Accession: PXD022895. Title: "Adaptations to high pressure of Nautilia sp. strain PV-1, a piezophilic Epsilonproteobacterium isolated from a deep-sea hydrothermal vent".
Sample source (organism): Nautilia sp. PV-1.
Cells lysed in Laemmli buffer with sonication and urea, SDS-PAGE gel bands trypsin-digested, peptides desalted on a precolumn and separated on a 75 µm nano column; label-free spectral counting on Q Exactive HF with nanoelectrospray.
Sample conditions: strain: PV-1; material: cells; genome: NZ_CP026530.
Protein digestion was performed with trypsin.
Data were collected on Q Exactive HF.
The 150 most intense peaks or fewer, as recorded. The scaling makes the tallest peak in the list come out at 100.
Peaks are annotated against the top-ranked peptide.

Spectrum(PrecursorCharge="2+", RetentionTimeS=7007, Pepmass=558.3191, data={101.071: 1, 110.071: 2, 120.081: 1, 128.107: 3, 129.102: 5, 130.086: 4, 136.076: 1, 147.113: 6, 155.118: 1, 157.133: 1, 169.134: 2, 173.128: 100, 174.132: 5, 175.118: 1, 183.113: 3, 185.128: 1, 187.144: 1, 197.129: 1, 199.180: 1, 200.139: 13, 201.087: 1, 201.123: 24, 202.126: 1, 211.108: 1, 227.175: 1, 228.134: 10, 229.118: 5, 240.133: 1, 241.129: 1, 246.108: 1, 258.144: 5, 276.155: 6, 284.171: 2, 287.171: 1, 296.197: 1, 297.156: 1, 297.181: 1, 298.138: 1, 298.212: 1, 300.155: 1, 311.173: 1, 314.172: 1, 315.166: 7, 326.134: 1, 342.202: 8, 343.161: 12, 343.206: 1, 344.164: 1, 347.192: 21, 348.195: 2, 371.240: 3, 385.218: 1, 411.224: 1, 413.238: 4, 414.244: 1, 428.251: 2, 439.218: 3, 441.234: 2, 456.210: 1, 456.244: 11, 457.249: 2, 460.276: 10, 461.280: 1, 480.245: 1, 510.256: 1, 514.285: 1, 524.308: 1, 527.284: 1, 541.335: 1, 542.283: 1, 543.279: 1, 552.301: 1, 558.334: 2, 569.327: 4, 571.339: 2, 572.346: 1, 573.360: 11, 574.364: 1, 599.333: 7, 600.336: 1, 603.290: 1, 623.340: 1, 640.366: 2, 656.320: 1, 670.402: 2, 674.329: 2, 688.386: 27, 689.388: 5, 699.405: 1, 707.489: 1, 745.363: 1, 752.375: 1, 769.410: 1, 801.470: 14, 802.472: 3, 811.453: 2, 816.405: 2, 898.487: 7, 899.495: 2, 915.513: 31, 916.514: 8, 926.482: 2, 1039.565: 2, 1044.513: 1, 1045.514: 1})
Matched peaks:
| m/z | ion |
|---|---|
| 129.102 | y1-H2O |
| 130.086 | y1-NH3 |
| 147.113 | y1 |
| 157.133 | IA-CO internal |
| 173.128 | a2 |
| 174.132 | a2 iso1 |
| 183.113 | b2-H2O |
| 185.128 | IA internal |
| 199.180 | LI-CO internal |
| 200.139 | LN-CO internal |
| 201.087 | AE internal |
| 201.123 | b2 |
| 202.126 | b2 iso1 |
| 227.175 | LI internal |
| 228.134 | LN internal |
| 229.118 | ID internal |
| 258.144 | y2-H2O |
| 276.155 | y2 |
| 287.171 | a3 |
| 297.156 | b3-H2O |
| 298.138 | b3-NH3 |
| 298.212 | LIA internal |
| 314.172 | IAE internal |
| 315.166 | b3 |
| 342.202 | IDL internal |
| 343.161 | NID internal |
| 343.206 | IDL internal iso1 |
| 344.164 | NID internal iso1 |
| 347.192 | y3 |
| 348.195 | y3 iso1 |
| 411.224 | b4-NH3 |
| 413.238 | DLIA internal |
| 414.244 | DLIA internal iso1 |
| 428.251 | b4 |
| 456.244 | LNID internal |
| 457.249 | LNID internal iso1 |
| 460.276 | y4 |
| 461.280 | y4 iso1 |
| 543.279 | b5 |
| 573.360 | y5 |
| 574.364 | y5 iso1 |
| 688.386 | y6 |
| 689.388 | y6 iso1 |
| 801.470 | y7 |
| 802.472 | y7 iso1 |
| 898.487 | y8-NH3 |
| 899.495 | y8-NH3 iso1 |
| 915.513 | y8 |
| 916.514 | y8 iso1 |
Match: SLNIDLIAEK
Confidence: near certain, 99%
Modifications: none
Monoisotopic mass: 1114.6234 Da
Precursor error: +0.2 ppm
Matched intensity: 83%
Looks chimeric with: TRIPMVQSGTIDIAAASMTHK (4+, m/z 557.79): y2 284.171, b3 371.240, y3 385.218, b5 599.333, y5 603.290, y6 674.329, y7 745.363, y8 816.405, y10 1044.513